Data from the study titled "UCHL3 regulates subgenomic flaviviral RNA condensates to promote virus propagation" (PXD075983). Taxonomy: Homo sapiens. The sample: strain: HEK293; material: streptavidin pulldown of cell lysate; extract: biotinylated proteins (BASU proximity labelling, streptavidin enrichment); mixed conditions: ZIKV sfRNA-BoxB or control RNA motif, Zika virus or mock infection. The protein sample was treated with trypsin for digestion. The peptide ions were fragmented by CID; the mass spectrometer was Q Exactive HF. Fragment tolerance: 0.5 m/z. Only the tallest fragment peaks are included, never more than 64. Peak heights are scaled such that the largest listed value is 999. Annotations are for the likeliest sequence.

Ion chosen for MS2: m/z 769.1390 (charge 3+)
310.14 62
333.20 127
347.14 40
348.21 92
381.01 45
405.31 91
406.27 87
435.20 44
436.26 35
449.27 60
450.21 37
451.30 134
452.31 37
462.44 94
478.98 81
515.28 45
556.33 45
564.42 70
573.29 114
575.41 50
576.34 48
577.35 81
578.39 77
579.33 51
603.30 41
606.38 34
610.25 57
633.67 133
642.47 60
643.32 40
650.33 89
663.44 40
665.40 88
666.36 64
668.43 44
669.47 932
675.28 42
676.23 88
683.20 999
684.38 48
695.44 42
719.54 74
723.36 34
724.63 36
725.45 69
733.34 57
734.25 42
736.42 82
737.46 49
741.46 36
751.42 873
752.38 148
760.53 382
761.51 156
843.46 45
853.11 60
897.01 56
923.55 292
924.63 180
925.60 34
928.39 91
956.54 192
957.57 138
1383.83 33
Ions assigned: 451.30 -> y1; 564.42 -> y2; 663.44 -> y3; 760.53 -> y4; 923.55 -> y5; 462.44 -> y5++; 843.46 -> b6; 956.54 -> b7; 478.98 -> b7++; 642.47 -> b10++; 928.39 -> b15++; 633.67 -> b10-H2O++; 683.20 -> b11-H2O++; 452.31 -> y1 13C; 761.51 -> y4 13C; 924.63 -> y5 13C; 957.57 -> b7 13C
Possible sequences:
1. (+304.21)-GITPAVLPETVYPVIK(+304.21) | high, 90%
Modified residues: a TMTpro tag on the N-terminus and a TMTpro tag on K16; Calculated mass: 2304.3954 Da; Bond coverage: 8 of 15; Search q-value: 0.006; From protein: Retroelement silencing factor 1 (RESF1, Q9HCM1); Residues: 778-793; Taxon: Homo sapiens; Precursor neutral mass: 2304.395 Da; Residues whose order the peaks leave open: G1-V6, P8-T10